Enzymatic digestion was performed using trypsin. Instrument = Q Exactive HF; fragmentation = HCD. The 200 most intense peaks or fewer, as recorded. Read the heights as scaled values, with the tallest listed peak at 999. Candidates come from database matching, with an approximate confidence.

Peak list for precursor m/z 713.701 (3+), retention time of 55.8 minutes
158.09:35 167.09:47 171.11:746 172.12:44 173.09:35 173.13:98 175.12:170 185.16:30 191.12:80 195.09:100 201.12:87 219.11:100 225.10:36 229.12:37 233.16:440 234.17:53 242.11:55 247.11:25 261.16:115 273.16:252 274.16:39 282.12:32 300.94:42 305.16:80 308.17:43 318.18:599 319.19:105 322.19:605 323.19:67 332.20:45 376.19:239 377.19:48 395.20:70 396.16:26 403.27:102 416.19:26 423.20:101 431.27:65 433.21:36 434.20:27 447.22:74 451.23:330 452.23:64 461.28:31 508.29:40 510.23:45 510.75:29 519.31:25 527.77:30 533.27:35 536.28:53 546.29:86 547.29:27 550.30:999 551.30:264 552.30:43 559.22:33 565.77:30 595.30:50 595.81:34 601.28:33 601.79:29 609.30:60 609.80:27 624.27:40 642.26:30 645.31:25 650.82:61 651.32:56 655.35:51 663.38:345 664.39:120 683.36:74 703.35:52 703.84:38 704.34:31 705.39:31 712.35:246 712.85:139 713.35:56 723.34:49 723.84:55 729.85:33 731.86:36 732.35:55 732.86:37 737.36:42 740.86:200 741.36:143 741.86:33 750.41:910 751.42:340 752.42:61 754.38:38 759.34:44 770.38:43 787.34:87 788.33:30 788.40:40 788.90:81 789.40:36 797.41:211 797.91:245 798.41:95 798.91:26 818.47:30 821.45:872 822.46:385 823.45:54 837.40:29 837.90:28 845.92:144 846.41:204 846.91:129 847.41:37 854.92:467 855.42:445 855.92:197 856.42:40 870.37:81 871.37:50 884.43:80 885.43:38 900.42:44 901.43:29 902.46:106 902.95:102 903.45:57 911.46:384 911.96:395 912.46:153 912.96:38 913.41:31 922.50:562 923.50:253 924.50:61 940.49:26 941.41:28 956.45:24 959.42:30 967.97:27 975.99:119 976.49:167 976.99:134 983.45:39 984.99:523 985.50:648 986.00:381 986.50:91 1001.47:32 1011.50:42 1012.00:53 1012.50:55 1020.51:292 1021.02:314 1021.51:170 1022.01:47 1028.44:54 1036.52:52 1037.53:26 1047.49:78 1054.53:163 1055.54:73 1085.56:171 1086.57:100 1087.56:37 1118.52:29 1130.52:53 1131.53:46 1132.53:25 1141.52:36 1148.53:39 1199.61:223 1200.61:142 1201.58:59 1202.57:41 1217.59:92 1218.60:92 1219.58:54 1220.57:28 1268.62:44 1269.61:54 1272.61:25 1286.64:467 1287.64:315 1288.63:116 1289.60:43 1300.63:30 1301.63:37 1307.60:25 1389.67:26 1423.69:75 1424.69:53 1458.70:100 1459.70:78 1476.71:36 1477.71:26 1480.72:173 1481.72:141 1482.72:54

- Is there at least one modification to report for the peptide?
  No reportable modification.

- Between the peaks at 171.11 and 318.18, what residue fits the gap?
  The gap amounts to 147.07; the matching residue is phenylalanine (F) at residue mass 147.07.

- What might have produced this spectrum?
  VAFIDIGHSNYTASIVEFR, probability 0.99

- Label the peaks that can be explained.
  m/z 158.09: y1-NH3
m/z 167.09: internal-GH-CO
m/z 171.11: b2
m/z 172.12: b2 iso1
m/z 173.09: internal-TA
m/z 173.13: internal-SI-CO
m/z 175.12: y1
m/z 191.12: internal-AF-CO
m/z 195.09: internal-GH
m/z 201.12: internal-SI
m/z 219.11: internal-AF
m/z 225.10: internal-HS
m/z 229.12: internal-ID
m/z 233.16: internal-FI-CO
m/z 234.17: internal-FI-CO iso1
m/z 261.16: internal-FI
m/z 282.12: internal-GHS
m/z 305.16: y2-NH3
m/z 308.17: internal-IGH
m/z 318.18: b3
m/z 319.19: b3 iso1
m/z 322.19: y2
m/z 323.19: y2 iso1
m/z 332.20: y5++
m/z 376.19: internal-FID
m/z 377.19: internal-FID iso1
m/z 395.20: internal-IGHS
m/z 396.16: internal-GHSN
m/z 403.27: a4
m/z 423.20: internal-DIGH
m/z 431.27: b4
m/z 434.20: y3-NH3
m/z 447.22: internal-AFID
m/z 451.23: y3
m/z 452.23: y3 iso1
m/z 527.77: b10++
m/z 533.27: y4-NH3
m/z 546.29: b5
m/z 550.30: y4
m/z 551.30: y4 iso1
m/z 552.30: y4 iso2
m/z 609.30: b11++
m/z 609.80: b11++ iso1
m/z 650.82: b12-H2O++
m/z 651.32: b12-H2O++ iso1
m/z 663.38: y5
m/z 664.39: y5 iso1
m/z 703.35: y12-H2O++
m/z 703.84: y12-H2O++ iso1
m/z 704.34: y12-H2O++ iso2
m/z 729.85: b14-H2O++
m/z 731.86: y13-H2O++
m/z 732.35: y13-NH3++
m/z 732.86: y13-NH3++ iso1
m/z 740.86: y13++
m/z 741.36: y13++ iso1
m/z 741.86: y13++ iso2
m/z 750.41: y6
m/z 751.42: y6 iso1
m/z 752.42: y6 iso2
m/z 788.40: y14-H2O++
m/z 788.90: y14-NH3++
m/z 789.40: y14-NH3++ iso1
m/z 797.41: y14++
m/z 797.91: y14++ iso1
m/z 798.41: y14++ iso2
m/z 798.91: y14++ iso3
m/z 821.45: y7
m/z 822.46: y7 iso1
m/z 823.45: y7 iso2
m/z 845.92: y15-H2O++
m/z 846.41: y15-NH3++
m/z 846.91: y15-NH3++ iso1
m/z 847.41: y15-NH3++ iso2
m/z 854.92: y15++
m/z 855.42: y15++ iso1
m/z 855.92: y15++ iso2
m/z 856.42: y15++ iso3
m/z 902.46: y16-H2O++
m/z 902.95: y16-H2O++ iso1
m/z 903.45: y16-H2O++ iso2
m/z 911.46: y16++
m/z 911.96: y16++ iso1
m/z 912.46: y16++ iso2
m/z 912.96: y16++ iso3
m/z 922.50: y8
m/z 923.50: y8 iso1
m/z 924.50: y8 iso2
m/z 940.49: b9
m/z 975.99: y17-H2O++
m/z 976.49: y17-NH3++
m/z 976.99: y17-NH3++ iso1
m/z 984.99: y17++
m/z 985.50: y17++ iso1
m/z 986.00: y17++ iso2
m/z 986.50: y17++ iso3
m/z 1011.50: y18-H2O++
m/z 1012.00: y18-H2O++ iso1
m/z 1012.50: y18-H2O++ iso2
m/z 1020.51: y18++
m/z 1021.02: y18++ iso1
m/z 1021.51: y18++ iso2
m/z 1022.01: y18++ iso3
m/z 1036.52: b10-H2O
m/z 1037.53: b10-H2O iso1
m/z 1054.53: b10
m/z 1055.54: b10 iso1
m/z 1085.56: y9
m/z 1086.57: y9 iso1
m/z 1087.56: y9 iso2
m/z 1199.61: y10
m/z 1200.61: y10 iso1
m/z 1217.59: b11
m/z 1218.60: b11 iso1
m/z 1268.62: y11-H2O
m/z 1269.61: y11-NH3
m/z 1286.64: y11
m/z 1287.64: y11 iso1
m/z 1300.63: b12-H2O
m/z 1301.63: b12-H2O iso1
m/z 1389.67: b13
m/z 1423.69: y12
m/z 1424.69: y12 iso1
m/z 1458.70: b14-H2O
m/z 1459.70: b14-H2O iso1
m/z 1476.71: b14
m/z 1477.71: b14 iso1
m/z 1480.72: y13
m/z 1481.72: y13 iso1
m/z 1482.72: y13 iso2

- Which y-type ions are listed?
  y1, y2, y3, y4, y5, y6, y7, y8, y9, y10, y11, y12, y13, y14, y15, y16, y17 and y18.

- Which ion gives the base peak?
  The peak at m/z 550.30 is the ion y4, which here means the last 4 residues (VEFR), charge 1+.

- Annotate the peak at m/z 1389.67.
  Ion: b13. m/z: 1389.67. Corresponds to the first 13 residues (VAFIDIGHSNYTA), charge 1+.